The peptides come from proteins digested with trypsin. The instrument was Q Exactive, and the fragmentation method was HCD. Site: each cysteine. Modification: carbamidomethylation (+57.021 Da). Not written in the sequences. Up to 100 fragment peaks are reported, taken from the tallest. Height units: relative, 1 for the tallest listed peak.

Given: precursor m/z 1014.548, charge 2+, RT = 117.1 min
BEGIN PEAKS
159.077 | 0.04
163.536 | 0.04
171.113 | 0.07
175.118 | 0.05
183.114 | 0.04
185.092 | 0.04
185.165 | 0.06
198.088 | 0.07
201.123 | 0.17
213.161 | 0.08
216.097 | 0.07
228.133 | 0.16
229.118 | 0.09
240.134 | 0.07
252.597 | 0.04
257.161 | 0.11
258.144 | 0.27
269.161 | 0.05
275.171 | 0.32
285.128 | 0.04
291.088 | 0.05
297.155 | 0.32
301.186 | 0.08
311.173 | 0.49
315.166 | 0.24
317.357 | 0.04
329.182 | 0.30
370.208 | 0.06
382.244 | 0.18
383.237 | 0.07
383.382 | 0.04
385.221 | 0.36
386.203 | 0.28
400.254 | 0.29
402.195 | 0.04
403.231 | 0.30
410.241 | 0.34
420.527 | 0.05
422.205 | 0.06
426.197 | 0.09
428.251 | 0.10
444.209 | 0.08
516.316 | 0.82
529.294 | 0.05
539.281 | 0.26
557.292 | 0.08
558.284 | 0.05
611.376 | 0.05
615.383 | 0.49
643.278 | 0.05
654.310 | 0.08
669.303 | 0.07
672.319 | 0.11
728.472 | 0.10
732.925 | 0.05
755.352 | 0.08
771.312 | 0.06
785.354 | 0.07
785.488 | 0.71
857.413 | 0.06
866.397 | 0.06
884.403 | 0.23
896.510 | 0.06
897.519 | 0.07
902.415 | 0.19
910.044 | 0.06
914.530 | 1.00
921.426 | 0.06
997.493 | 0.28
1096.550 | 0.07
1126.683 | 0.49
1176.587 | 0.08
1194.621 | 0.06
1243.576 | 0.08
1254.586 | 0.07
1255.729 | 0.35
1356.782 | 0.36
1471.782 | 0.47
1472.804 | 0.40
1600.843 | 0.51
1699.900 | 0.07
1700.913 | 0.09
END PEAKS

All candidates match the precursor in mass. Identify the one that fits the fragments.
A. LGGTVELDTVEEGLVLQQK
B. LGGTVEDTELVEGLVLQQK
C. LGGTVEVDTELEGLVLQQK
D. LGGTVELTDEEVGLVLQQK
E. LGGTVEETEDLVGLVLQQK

B

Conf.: near certain
Fragment matches:
159.077  int. GT
171.113  b2+
183.114  int. TV-H2O
185.165  int. LV-CO
198.088  int. GGT-H2O
201.123  int. TV
213.161  int. LV
216.097  int. GGT
228.133  b3+
229.118  int. VE
257.161  y2-H2O+
258.144  y2-NH3+
275.171  y2+
301.186  a4+
311.173  b4-H2O+
315.166  int. GGTV
329.182  b4+
370.208  int. LQQ
385.221  y3-H2O+
386.203  y3-NH3+
400.254  a5+
403.231  y3+
410.241  b5-H2O+
428.251  b5+
516.316  y4+
539.281  b6-H2O+
557.292  b6+
615.383  y5+
654.310  b7-H2O+
672.319  b7+
728.472  y6+
755.352  b8-H2O+
785.488  y7+
884.403  b9-H2O+
896.510  y8-H2O+
902.415  b9+
914.530  y8+
997.493  b10-H2O+
1096.550  b11-H2O+
1126.683  y10+
1255.729  y11+
1356.782  y12+
1600.843  y14+
1699.900  y15+
1700.913  y15+ 13C